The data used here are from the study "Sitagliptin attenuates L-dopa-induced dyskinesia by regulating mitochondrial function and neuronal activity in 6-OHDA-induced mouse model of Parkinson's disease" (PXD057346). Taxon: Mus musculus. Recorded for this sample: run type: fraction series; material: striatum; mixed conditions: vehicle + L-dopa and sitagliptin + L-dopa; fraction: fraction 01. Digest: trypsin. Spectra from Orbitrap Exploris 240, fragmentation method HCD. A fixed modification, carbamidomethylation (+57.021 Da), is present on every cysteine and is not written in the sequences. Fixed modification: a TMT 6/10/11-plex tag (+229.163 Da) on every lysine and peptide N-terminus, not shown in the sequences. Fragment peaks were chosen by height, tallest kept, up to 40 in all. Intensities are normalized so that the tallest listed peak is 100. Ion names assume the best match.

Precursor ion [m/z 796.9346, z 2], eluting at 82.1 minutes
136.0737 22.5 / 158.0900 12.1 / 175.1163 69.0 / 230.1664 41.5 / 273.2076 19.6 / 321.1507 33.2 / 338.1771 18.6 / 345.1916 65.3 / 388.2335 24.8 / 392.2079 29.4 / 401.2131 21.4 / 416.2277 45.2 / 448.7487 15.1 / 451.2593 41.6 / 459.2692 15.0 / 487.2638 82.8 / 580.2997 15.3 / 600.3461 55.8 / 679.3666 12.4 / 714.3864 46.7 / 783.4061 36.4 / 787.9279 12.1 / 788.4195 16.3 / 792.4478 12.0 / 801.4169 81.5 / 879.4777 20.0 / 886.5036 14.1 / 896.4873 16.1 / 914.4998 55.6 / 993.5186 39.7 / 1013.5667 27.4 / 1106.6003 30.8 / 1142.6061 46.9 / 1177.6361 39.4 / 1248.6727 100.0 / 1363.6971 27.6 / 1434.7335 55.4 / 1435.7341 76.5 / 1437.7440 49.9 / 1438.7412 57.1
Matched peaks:
m/z 136.0737: imm Y
m/z 158.0900: y1-NH3
m/z 175.1163: y1
m/z 230.1664: cleaved tag
m/z 321.1507: y2-NH3
m/z 338.1771: y2
m/z 345.1916: b1
m/z 388.2335: a2
m/z 416.2277: b2
m/z 451.2593: y3
m/z 459.2692: a3
m/z 487.2638: b3
m/z 580.2997: y4
m/z 600.3461: b4
m/z 679.3666: y5
m/z 714.3864: b5
m/z 783.4061: b6-H2O
m/z 787.9279: prec-H2O^2+
m/z 788.4195: prec-NH3^2+
m/z 792.4478: y6
m/z 801.4169: b6
m/z 879.4777: y7
m/z 886.5036: a7
m/z 896.4873: b7-H2O
m/z 914.4998: b7
m/z 993.5186: y8
m/z 1013.5667: b8
m/z 1106.6003: y9
m/z 1142.6061: b9
m/z 1177.6361: y10
m/z 1248.6727: y11
Interpretation: DAAINSLVEIYR, very high
Calculated monoisotopic mass: 1591.8773 Da; Precursor mass error: -14.2 ppm; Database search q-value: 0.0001; Protein's organism: Mus musculus